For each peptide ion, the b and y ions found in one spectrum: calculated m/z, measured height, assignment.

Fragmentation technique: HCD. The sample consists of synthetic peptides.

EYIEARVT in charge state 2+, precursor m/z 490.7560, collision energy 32
120.066 4 y1
219.134 1 y2
293.113 12 b2
344.703 3 y6^2
375.235 8 y3
446.272 52 y4
575.315 100 y5
688.399 53 y6
851.462 3 y7

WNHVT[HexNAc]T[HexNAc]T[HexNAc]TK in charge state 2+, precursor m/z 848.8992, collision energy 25
301.130 29 b2
438.188 95 b3
537.257 100 b4
698.838 27 y7^2
1160.542 14 y5

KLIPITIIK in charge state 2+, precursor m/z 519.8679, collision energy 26
147.113 15 y1
242.186 16 b2
260.197 8 y2
355.270 36 b3
399.278 9 y7^2
666.455 3 b6
684.465 100 y6
779.539 14 b7
797.549 66 y7
892.623 10 b8
910.634 43 y8

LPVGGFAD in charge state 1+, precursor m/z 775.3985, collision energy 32
205.082 17 y2
211.144 80 b2
310.213 29 b3
352.150 8 y3
367.234 30 b4
424.255 36 b5
466.193 14 y5
571.324 32 b6
642.361 18 b7
662.314 100 y7

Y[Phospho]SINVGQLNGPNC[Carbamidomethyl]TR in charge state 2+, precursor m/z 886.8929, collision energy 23
175.119 3 y1
276.167 4 y2
331.069 3 b2
436.197 3 y3
444.153 4 b3
558.196 21 b4
647.293 14 y5
657.264 51 b5
665.320 22 y12^2
704.314 46 y6
721.862 14 y13^2
818.357 43 y7
842.344 10 b7
931.441 27 y8
955.428 17 b8
1059.500 12 y9
1069.471 11 b9
1116.521 100 y10
1126.493 4 b10
1215.590 29 y11
1329.633 19 y12

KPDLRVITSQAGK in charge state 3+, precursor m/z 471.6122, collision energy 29
147.113 5 y1
204.134 7 y2
275.171 4 y3
341.182 3 b3
505.803 2 b9^2
536.827 46 y10^2
569.833 4 b10^2
591.310 3 y6
594.341 9 y11^2
605.351 3 b11^2
633.862 5 b12^2
642.867 100 y12^2

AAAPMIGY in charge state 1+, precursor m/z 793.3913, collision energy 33
143.081 11 b2
182.081 14 y1
214.119 17 b3
239.103 18 y2
311.171 36 b4
352.187 44 y3
442.212 62 b5
483.227 10 y4
555.296 21 b6
580.280 100 y5
612.317 3 b7
651.317 13 y6

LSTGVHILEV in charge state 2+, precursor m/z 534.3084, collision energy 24
118.086 50 y1
201.123 65 b2
247.129 29 y2
354.706 2 b7^2
359.193 2 b4
360.213 8 y3
411.248 4 b8^2
434.250 15 y8^2
458.261 17 b5
473.297 3 y4
475.769 43 b9^2
477.766 4 y9^2
595.320 14 b6
610.356 16 y5
708.404 26 b7
709.424 13 y6
766.446 27 y7
821.488 63 b8
867.493 100 y8
950.531 74 b9
954.525 59 y9

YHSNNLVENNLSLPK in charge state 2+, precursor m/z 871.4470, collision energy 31
147.113 9 y1
244.166 87 y2
301.130 100 b2
357.250 11 y3
388.162 14 b3
444.282 12 y4
502.204 3 b4
557.366 4 y5
593.268 7 b10^2
616.247 8 b5
649.810 2 b11^2
729.331 16 b6
785.452 9 y7
789.915 21 y14^2
828.400 16 b7
914.494 18 y8
957.442 7 b8
1013.563 19 y9
1071.485 4 b9
1126.647 8 y10
1185.528 6 b10
1240.690 6 y11
1298.612 5 b11
1354.733 10 y12
1385.644 6 b12
1441.765 36 y13
1498.729 10 b13

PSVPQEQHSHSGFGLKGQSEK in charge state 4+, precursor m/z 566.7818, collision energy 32
147.113 13 y1
185.092 23 b2
284.160 7 b3
338.685 1 y6^2
363.187 1 y3
423.738 1 y8^2
500.251 4 y14^3
548.267 11 y5
569.299 4 y11^2
628.638 3 y17^3
637.828 3 y12^2
638.314 4 b6
660.989 100 y18^3
676.362 5 y6
681.344 11 y13^2
694.012 8 y19^3
723.022 5 y20^3
738.337 4 b14^2
749.873 5 y14^2
813.903 3 y15^2
846.468 3 y8
878.424 8 y16^2
887.437 1 b17^2
942.453 3 y17^2
990.980 12 y18^2
1050.558 1 y10
1137.590 3 y11

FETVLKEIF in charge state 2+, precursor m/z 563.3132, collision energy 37
166.086 83 y1
277.118 100 b2
279.170 16 y2
378.166 28 b3
408.213 3 y3
477.234 8 b4
536.308 50 y4
590.318 4 b5
649.392 33 y5
718.413 2 b6
748.460 6 y6
847.456 24 b7
849.508 12 y7
960.540 6 b8
978.551 2 y8

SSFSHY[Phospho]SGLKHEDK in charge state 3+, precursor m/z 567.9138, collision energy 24
147.113 24 y1
175.071 25 b2
262.140 50 y2
264.624 4 y4^2
322.140 2 b3
328.672 8 y5^2
385.214 4 y6^2
391.182 8 y3
409.172 5 b4
528.241 17 y4
546.231 7 b5
578.755 14 y9^2
647.285 58 y10^2
656.336 3 y5
690.801 99 y11^2
720.801 100 b12^2
764.335 97 y12^2
778.314 90 b13^2
807.851 14 y13^2
933.314 3 b8
1046.398 14 b9
1174.493 3 b10

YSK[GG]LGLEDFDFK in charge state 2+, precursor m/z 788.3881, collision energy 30
147.113 11 y1
251.103 3 b2
294.181 29 y2
409.208 8 y3
493.241 24 b3
556.277 14 y4
606.325 23 b4
663.346 22 b5
671.304 12 y5
706.856 16 y11^2
776.430 3 b6
800.346 18 y6
913.430 12 y7
970.452 100 y8
1083.536 59 y9
1282.595 5 b10
1325.674 7 y10